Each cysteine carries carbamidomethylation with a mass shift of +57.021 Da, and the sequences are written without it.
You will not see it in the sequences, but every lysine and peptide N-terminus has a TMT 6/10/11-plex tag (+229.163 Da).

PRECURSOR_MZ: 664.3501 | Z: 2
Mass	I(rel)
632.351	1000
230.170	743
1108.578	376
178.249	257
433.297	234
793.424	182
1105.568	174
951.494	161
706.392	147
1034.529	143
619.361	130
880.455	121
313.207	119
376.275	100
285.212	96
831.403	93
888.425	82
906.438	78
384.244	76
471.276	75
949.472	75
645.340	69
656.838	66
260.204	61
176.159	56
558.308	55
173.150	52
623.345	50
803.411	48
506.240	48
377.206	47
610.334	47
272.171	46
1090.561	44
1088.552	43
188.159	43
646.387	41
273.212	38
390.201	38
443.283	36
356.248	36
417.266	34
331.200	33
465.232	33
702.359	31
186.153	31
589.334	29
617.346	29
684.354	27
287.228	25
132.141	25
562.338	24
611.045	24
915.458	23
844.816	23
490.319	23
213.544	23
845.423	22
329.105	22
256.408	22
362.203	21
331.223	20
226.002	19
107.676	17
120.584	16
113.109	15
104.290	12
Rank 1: M[+15.9949]ASSSGEGK
Confidence: 99%
Also possible: nothing close
Molecular formula: C48[13C]8H96N12[15N]2O20S
Calculated monoisotopic mass: 1326.6855 Da
Taxon: Homo sapiens
Precursor neutral mass: 1326.686 Da
Annotation: 230.170 = cleaved tag, 376.275 = y1, 377.206 = b1, 384.244 = b2-CH4SO, 433.297 = y2, 471.276 = b3-CH4SO, 558.308 = b4-CH4SO, 562.338 = y3, 619.361 = y4, 632.351 = p-CH4SO 2+, 645.340 = b5-CH4SO, 702.359 = b6-CH4SO, 706.392 = y5, 793.424 = y6, 831.403 = b7-CH4SO, 880.455 = y7, 888.425 = b8-CH4SO, 951.494 = y8

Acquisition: The sample was obtained from Homo sapiens. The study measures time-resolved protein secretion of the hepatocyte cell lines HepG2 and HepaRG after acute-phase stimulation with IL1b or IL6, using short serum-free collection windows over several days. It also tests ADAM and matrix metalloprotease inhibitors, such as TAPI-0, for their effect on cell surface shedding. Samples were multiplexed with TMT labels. Experimental condition: material: secretome (cell culture supernatant). The proteins had been digested by trypsin. Spectra from Q Exactive.